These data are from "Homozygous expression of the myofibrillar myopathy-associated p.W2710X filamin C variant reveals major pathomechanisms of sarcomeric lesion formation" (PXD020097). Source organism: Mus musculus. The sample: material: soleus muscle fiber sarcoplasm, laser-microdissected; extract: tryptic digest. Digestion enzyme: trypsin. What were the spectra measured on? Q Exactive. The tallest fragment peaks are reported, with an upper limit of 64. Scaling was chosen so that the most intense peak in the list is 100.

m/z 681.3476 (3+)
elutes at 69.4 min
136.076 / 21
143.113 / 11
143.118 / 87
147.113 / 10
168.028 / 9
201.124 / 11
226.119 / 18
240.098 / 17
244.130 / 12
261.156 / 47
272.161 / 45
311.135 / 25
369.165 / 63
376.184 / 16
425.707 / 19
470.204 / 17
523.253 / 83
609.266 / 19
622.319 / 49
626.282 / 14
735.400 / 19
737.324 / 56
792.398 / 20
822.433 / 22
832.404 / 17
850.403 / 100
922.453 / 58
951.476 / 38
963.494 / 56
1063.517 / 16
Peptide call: (cam)-LEGDHQLLQESLVFDNK
Estimated confidence: likely, 70%
Measured neutral mass: 2041.021 Da
Explained peaks: a1 (143.118) | y1 (147.113) | internal SL (201.124) | y2-NH3 (244.130) | y2 (261.156) | a2 (272.161) | b6 2+ (369.165) | y3 (376.184) | b7 2+ (425.707) | y4 (523.253) | b5 (609.266) | y5 (622.319) | y6 (735.400) | b6 (737.324) | y7 (822.433) | b7-H2O (832.404) | b7 (850.403) | y8 (951.476) | b8 (963.494)